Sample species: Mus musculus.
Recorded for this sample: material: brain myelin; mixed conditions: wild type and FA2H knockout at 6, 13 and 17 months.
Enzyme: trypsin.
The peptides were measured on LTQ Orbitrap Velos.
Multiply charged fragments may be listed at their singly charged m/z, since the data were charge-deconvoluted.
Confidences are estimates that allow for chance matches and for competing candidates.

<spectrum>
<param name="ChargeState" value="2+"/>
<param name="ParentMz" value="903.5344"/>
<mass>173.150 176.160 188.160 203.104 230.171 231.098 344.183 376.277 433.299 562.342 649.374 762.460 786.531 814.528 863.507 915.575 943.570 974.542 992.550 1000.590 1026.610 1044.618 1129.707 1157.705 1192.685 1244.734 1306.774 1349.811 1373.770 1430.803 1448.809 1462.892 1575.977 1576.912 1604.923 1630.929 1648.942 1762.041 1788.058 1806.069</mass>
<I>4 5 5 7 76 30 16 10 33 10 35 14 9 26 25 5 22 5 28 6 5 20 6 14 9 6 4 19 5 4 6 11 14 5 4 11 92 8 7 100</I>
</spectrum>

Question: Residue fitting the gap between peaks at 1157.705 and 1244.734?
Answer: For a gap of 87.029, the match is serine (S), with residue mass 87.032.

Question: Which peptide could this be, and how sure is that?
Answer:
#1 TELLK[TMT6plex]ETISEGK[TMT6plex], 99%

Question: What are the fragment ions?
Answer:
203.104  a2+
230.171  whole tag
231.098  b2+
344.183  b3+
376.277  y1+
433.299  y2+
562.342  y3+
649.374  y4+
762.460  y5+
786.531  a5+
814.528  b5+
863.507  y6+
915.575  a6+
943.570  b6+
974.542  y7-H2O+
992.550  y7+
1026.610  b7-H2O+
1044.618  b7+
1129.707  a8+
1157.705  b8+
1244.734  b9+
1349.811  y8+
1373.770  b10+
1430.803  b11+
1462.892  y9+
1575.977  y10+
1806.069  prec+

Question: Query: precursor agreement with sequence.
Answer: By calculation the m/z is 903.5349, which means an error of -0.5 ppm.